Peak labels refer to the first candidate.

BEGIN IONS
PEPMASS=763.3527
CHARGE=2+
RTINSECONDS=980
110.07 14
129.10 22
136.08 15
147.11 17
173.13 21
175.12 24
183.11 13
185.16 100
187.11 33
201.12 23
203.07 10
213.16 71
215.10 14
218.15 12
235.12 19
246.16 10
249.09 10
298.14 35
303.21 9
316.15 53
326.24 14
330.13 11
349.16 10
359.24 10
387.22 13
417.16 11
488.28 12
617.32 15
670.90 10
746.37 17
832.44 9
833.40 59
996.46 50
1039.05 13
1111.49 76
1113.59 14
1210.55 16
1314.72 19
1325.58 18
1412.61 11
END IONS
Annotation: 175.12 y1 | 246.16 y2 | 359.24 y3 | 488.28 y4 | 617.32 y5 | 746.37 y6 | 833.40 y7 | 996.46 y8 | 1111.49 y9 | 1210.55 y10 | 1325.58 y11 | 1412.61 y12 | 201.12 b2 | 316.15 b3 | 183.11 b2-H2O | 298.14 b3-H2O | 173.13 a2 | 187.11 int DV-CO | 203.07 int SD | 215.10 int DV | 330.13 int DVD | 417.16 int SDVD | 136.08 imm(Y)
Rank 1: LSDVDYSEEEIAR
Chance of being right: 99%
Other contenders: none close
Molecular formula: C64H100N16O27
Precursor mass error: -2.3 ppm
Explained intensity: 60%
Bonds covered: 12 of 12
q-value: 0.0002
Source protein: Tryptophan synthase beta chain (trpB, A3DER4)
Position in protein: 433-445
Neutral mass: 1524.691 Da
Order taken from the database: none

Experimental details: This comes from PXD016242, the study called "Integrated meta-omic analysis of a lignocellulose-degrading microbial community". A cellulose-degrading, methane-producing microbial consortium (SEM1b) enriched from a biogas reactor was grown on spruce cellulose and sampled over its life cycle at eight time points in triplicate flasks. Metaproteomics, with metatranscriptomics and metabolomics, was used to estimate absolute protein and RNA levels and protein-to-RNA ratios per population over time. Experimental condition: organism: SEM1b microbial consortium (Ruminiclostridium thermocellum, Coprothermobacter proteolyticus, Methanothermobacter thermautotrophicus and others); material: cells from culture; medium: spruce cellulose medium; time: 18 h. Protease used: trypsin. Precursors were fragmented using HCD; instrument: Q Exactive.